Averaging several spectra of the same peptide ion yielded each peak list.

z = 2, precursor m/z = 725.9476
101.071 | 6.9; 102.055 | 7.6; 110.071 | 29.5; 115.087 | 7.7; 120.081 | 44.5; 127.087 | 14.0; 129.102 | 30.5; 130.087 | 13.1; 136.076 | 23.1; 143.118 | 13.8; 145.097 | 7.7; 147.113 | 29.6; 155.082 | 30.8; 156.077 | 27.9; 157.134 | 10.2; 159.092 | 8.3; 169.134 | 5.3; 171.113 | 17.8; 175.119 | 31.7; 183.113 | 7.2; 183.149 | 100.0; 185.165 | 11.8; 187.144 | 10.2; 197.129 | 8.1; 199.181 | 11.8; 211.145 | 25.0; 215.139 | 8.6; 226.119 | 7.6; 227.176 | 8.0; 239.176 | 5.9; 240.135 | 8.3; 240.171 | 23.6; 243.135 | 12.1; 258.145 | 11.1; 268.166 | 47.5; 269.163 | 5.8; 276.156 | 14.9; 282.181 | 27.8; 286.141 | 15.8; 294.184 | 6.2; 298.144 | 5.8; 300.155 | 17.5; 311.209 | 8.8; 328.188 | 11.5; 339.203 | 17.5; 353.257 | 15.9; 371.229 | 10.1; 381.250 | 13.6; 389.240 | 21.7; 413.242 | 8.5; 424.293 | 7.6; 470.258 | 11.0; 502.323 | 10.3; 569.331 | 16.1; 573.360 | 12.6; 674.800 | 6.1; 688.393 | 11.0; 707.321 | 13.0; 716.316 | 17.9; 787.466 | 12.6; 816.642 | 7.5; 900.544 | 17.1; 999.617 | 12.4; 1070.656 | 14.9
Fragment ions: 102.06 = imm. E | 129.10 = y1-H2O | 130.09 = y1-NH3 | 143.12 = a2 | 147.11 = y1 | 171.11 = b2 | 240.17 = a3 | 258.15 = y2-H2O | 268.17 = b3 | 276.16 = y2 | 282.18 = internal PIA | 286.14 = internal VDA | 300.16 = internal DAI | 328.19 = internal LVD | 339.20 = internal GPIA | 353.26 = a4 | 371.23 = y3-H2O | 381.25 = b4 | 389.24 = y3 | 413.24 = internal DAII | 502.32 = y4 | 573.36 = y5 | 688.39 = y6 | 787.47 = y7 | 900.54 = y8 | 999.62 = y9 | 1070.66 = y10
Proposed peptide: LGPIAVLVDAIIEK [99%]
Modifications: none
Formula: C68H119N15O19
Bonds covered: 12 of 13

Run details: Sample organism: Escherichia coli. Fragmentation technique: HCD.